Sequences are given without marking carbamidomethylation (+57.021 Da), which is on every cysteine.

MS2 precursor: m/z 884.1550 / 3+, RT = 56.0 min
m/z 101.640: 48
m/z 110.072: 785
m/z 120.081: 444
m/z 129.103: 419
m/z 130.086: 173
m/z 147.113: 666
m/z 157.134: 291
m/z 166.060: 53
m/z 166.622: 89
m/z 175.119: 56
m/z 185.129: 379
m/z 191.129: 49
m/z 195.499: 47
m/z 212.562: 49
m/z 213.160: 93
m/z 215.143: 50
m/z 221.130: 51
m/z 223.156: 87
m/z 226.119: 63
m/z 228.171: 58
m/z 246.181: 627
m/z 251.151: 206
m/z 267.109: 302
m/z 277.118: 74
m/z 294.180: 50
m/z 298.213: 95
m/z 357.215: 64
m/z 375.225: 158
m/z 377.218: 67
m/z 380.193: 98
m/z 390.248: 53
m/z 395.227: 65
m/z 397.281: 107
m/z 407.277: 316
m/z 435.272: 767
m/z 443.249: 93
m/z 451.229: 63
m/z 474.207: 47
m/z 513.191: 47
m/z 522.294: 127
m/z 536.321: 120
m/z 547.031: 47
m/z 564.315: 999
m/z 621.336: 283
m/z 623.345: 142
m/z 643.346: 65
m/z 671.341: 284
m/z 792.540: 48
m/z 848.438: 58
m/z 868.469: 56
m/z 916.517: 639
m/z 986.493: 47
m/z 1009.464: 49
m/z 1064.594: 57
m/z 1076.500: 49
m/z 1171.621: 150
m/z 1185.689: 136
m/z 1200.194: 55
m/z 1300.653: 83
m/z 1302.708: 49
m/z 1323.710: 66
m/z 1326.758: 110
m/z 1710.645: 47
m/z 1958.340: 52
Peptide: ALLHEGPESPHRPSLIPPVTFEVK (99%)
Chemical formula: C122H192N32O34; Precursor mass error: +5.8 ppm; Share of listed intensity explained: 80%; Protein: Phosphatidylinositol 3,4,5-trisphosphate 5-phosphatase 1 (INPP5D, Q92835); Residues: 281-304; Observed mass: 2649.443 Da
Interpreted peaks:
m/z 110.072: imm. H
m/z 120.081: imm. F
m/z 129.103: y1-H2O+
m/z 130.086: y1-NH3+
m/z 147.113: y1+
m/z 157.134: a2+
m/z 185.129: b2+
m/z 223.156: internal-LH-CO
m/z 228.171: y2-H2O+
m/z 246.181: y2+
m/z 251.151: internal-LH
m/z 267.109: internal-HE
m/z 277.118: internal-FE
m/z 294.180: internal-PPV
m/z 298.213: b3+
m/z 357.215: y3-H2O+
m/z 375.225: y3+
m/z 380.193: internal-LHE
m/z 395.227: internal-PPVT
m/z 407.277: a4+
m/z 435.272: b4+
m/z 522.294: y4+
m/z 536.321: a5+
m/z 564.315: b5+
m/z 621.336: b6+
m/z 623.345: y5+
m/z 671.341: internal-PPVTFE
m/z 916.517: y8+
m/z 1326.758: y12+

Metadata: Sample origin: Homo sapiens. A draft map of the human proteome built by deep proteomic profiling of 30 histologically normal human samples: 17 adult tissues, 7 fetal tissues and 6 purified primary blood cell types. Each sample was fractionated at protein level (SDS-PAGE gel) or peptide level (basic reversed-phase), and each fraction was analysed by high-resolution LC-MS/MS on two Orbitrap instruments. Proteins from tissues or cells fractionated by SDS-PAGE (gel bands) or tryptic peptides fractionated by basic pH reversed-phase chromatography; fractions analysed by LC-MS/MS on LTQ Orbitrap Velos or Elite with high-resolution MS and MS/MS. The digest was prepared with trypsin. Fragmented using HCD.